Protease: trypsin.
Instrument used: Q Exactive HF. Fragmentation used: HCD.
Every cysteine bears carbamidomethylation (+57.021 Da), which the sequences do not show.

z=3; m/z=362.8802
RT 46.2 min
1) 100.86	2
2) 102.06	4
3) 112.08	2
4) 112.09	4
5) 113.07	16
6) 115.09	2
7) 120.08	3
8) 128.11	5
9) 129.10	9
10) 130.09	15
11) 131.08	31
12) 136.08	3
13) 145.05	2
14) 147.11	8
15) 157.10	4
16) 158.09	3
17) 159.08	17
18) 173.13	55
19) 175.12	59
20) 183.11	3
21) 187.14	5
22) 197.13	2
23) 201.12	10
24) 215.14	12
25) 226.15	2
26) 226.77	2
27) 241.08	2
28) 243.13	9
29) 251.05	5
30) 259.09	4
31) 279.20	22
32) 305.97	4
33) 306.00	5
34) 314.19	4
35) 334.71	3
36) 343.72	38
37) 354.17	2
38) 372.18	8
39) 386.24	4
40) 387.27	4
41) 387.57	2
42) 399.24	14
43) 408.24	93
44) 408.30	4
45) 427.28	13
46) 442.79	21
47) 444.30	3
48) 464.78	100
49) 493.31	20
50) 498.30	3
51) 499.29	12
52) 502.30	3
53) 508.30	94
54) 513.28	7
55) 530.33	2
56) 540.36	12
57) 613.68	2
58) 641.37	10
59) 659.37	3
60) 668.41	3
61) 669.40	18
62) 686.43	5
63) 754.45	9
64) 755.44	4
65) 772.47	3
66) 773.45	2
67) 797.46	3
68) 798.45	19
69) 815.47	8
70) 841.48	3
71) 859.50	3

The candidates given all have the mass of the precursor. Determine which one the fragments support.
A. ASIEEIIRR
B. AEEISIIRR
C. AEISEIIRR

A
Per candidate, the matched b and y ions number 10 for A, 4 for B and 7 for C.

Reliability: 0.99
Fragment assignments:
102.06 immonium E
112.09 immonium R-NH3
131.08 a2
158.09 y1-NH3
159.08 b2
173.13 int(SI-CO)
175.12 y1
183.11 int(SI-H2O)
201.12 int(SI)
215.14 int(IE-CO)
241.08 int(EE-H2O)
243.13 int(IE)
259.09 int(EE)
279.20 y4++
314.19 y2-NH3
334.71 y5-H2O++
343.72 y5++
354.17 int(IEE-H2O)
372.18 int(IEE)
399.24 y6-H2O++
408.24 y6++
427.28 y3-NH3
444.30 y3
464.78 y7++
499.29 y8-H2O++
508.30 y8++
540.36 y4-NH3
668.41 y5-H2O
669.40 y5-NH3
686.43 y5
797.46 y6-H2O
798.45 y6-NH3
815.47 y6